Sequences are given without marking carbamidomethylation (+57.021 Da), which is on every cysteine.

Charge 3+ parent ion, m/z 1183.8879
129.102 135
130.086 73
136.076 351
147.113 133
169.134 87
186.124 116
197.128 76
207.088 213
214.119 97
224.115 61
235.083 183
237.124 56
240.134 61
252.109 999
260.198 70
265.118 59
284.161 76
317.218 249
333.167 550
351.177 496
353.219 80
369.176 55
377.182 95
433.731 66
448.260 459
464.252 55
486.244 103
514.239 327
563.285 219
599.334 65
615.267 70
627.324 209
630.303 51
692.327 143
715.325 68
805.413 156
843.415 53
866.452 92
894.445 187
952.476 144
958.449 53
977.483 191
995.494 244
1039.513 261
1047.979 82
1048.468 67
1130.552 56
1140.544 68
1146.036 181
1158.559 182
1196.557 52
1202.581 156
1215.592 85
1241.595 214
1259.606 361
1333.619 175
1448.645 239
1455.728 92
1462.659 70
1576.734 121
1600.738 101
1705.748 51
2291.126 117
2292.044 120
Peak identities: y1+ 147.113, y2+ 260.198, y3+ 317.218, y4+ 448.260, y5+ 563.285, y6+ 692.327, y7+ 805.413, y8+ 952.476, y9+ 1039.513, y10+ 1202.581, y11+ 1333.619, y12+ 1448.645, y13+ 1576.734, y18++ 1047.979, y20++ 1146.036, y21++ 1196.557, b2+ 252.109, b3+ 351.177, b4+ 514.239, b5+ 627.324, b8+ 894.445, b9+ 995.494, b10+ 1158.559, b11+ 1259.606, b11++ 630.303, b13+ 1455.728, y1-H2O+ 129.102, y1-NH3+ 130.086, b2-NH3+ 235.083, b3-H2O+ 333.167, b9-H2O+ 977.483, b10-H2O+ 1140.544, b11-H2O+ 1241.595, a2+ 224.115, a4+ 486.244, a5+ 599.334, a8+ 866.452, internal PV-CO 169.134, internal NV-CO 186.124, internal PV 197.128, internal NV 214.119, internal TY-CO 237.124, internal TY 265.118, internal PVS 284.161, internal N[Ammonia-loss]GIT 369.176, internal NVY 377.182, imm Y 136.076
Possible sequences: {"HNVYIN[Ammonia-loss]GITYTPVSSTNEKDMYSFLEDMGLK": 0.70, "none of these": 0.30}
Observed mass: 3548.642 Da

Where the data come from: Sample from Homo sapiens. Experimental condition: material: serum; clinical group: HLA-conferred type 1 diabetes risk. The enzyme used for digestion was trypsin. MS2 spectra: HCD, acquired on Q Exactive HF.